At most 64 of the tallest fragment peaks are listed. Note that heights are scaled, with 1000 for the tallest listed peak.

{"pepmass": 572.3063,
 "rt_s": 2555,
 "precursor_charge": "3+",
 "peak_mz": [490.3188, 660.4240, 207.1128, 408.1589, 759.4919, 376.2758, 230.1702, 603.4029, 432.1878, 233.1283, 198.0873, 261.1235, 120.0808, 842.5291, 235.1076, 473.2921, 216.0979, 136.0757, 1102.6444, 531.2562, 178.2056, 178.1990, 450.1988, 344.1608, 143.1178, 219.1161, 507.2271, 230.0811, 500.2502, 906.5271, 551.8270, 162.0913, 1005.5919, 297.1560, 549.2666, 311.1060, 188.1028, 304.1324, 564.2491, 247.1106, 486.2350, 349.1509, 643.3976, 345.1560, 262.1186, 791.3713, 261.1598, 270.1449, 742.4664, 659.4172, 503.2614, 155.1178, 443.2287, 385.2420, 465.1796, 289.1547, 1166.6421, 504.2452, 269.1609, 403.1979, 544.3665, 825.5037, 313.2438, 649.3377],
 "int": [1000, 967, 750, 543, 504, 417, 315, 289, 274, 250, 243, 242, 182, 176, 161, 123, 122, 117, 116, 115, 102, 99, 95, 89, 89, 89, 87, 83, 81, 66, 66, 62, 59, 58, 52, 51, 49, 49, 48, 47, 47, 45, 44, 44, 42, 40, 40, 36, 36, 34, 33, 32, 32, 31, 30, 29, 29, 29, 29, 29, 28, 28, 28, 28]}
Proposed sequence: SFNTVPYM[+15.9949]VGINK[+229.1629]
Est. probability: 0.99
Modified residues: oxidation on M8 and a TMT 6/10/11-plex tag on K13
Calculated monoisotopic mass: 1713.8963 Da
Intensity explained: 86%
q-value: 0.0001
Source protein: Liver carboxylesterase 1 (Ces1, Q8VCC2)
Organism: Mus musculus
Stretches of unproven order: S1-F2, P6-Y7
Peak annotations:
120.08,imm(F)
136.08,imm(Y)
188.10,internal NT-CO
198.09,internal NT-H2O
207.11,a2
216.10,internal NT
219.12,internal M[+15.9949]V-CO
230.17,cleaved tag
233.13,internal PY-CO
235.11,b2
247.11,internal M[+15.9949]V
261.12,internal PY
262.12,internal FN
304.13,internal M[+15.9949]VG
311.11,internal YM[+15.9949]
349.15,b3
376.28,y1
408.16,internal PYM[+15.9949]
432.19,b4-H2O
450.20,b4
473.29,y2-NH3
490.32,y2
507.23,internal VPYM[+15.9949]
531.26,b5-H2O
549.27,b5
564.25,internal PYM[+15.9949]VG
603.40,y3
643.40,y4-NH3
660.42,y4
742.47,y5-NH3
759.49,y5
791.37,b7-H2O
842.53,y6-CH4SO
906.53,y6
1005.59,y7-CH4SO
1102.64,y8-CH4SO
1166.64,y8

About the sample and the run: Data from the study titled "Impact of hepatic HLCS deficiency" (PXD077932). The origin of the sample is Mus musculus. Experimental condition: run type: fraction series; material: liver; genotype: Hlcs floxed; time: 24 h fasted; tmt mix: eGFP-injected control and iCre-injected Hlcs liver knockout; fraction: 2. Digest: trypsin. Run on Orbitrap Fusion Lumos, fragmented with HCD.